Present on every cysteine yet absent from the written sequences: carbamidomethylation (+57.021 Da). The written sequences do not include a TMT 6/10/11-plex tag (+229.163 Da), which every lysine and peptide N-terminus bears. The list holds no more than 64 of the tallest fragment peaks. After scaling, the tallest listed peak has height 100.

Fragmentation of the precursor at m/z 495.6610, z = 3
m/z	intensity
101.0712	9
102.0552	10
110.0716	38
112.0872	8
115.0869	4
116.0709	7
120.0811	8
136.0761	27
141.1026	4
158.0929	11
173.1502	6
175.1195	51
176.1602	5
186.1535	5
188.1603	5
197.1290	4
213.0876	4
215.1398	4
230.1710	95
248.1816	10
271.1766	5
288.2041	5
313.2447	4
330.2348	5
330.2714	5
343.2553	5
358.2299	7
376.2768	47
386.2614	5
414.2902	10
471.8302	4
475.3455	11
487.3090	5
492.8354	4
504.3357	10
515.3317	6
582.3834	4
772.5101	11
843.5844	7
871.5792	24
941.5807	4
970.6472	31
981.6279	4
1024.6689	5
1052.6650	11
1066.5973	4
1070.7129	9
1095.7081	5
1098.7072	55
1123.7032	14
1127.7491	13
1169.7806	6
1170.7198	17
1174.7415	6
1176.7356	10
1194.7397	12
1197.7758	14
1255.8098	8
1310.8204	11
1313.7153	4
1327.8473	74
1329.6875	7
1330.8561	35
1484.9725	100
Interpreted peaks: 1484.97 (parent), 230.17 (whole tag), 1098.71 (b6), 175.12 (y1), 970.65 (b5), 871.58 (b4), 1197.78 (b7), 1127.75 (y8), 772.51 (b3), 158.09 (y1-NH3), 101.07 (immonium Q), 1070.71 (a6), 112.09 (immonium R-NH3), 358.23 (b1), 843.58 (a4), 515.33 (y4), 1169.78 (a7), 288.20 (y2), 330.23 (a1), 271.18 (y2-NH3)
Putative peptide: QGKVVQVIR
Est. probability: 0.99
Mods: only the fixed ones | Formula: C61[13C]8H123N17[15N]2O16 | Calculated monoisotopic mass: 1483.9604 Da | Mass error: +0.5 ppm | Bond coverage: 7 of 8 | Taxon: Homo sapiens | Observed mass: 1483.961 Da

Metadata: The sample is from Homo sapiens. Sample conditions: strain: iPSC line with NKX2-1 GFP and SFTPC tdTomato reporters; material: iPSC-derived alveolar epithelial type 2 cells; genotype: doxycycline-inducible KRAS G12D in AAVS1; extract: whole proteome; tmt mix: doxycycline vs vehicle. Proteolysis was carried out with trypsin. MS/MS acquired on Q Exactive HF-X. Processing: isotope clusters collapsed and converted to charge 1; other peaks left as measured.